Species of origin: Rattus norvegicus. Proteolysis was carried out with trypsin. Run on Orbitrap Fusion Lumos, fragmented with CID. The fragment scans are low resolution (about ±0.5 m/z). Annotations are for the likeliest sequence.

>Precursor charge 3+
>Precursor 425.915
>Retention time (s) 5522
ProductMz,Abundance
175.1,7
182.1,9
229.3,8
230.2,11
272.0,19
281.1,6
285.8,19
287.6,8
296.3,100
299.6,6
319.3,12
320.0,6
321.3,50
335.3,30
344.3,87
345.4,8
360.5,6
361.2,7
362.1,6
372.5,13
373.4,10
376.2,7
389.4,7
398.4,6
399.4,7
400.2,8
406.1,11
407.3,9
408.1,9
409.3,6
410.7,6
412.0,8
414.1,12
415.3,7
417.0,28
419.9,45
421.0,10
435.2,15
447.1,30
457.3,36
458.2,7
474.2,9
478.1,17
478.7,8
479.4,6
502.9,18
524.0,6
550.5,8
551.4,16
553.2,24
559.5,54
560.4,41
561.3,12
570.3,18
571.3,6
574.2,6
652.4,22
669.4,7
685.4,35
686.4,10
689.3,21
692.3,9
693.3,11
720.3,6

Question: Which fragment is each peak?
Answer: 175.1: y1 +R | 435.2: y3 +YP | 296.3: y4(2+) +R | 474.2: y8(2+) | 400.2: b2 +(+229.16)-VA | 457.3: b3 +G | 285.8: b4(2+) +I | 685.4: b5 +D | 502.9: b7(2+) +RY | 551.4: b8(2+) +P | 689.3: y5-NH3 | 419.9: precursor-H2O(3+) | 458.2: b3 13C | 686.4: b5 13C

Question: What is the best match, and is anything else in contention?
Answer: (+229.16)-VAGIDRYPR
Estimated probability: 0.99

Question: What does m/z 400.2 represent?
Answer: The peak at m/z 400.2 is b2: the first 2 residues (VA), charge 1+.

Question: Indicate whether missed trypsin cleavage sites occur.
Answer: The sequence shows 1: after R6.

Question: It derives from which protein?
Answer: Large ribosomal subunit protein eL27 (Rpl27, P61354), residues 43 to 51 (shared; other genes: 2).

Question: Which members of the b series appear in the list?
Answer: b2, b3, b4, b5, b7 and b8.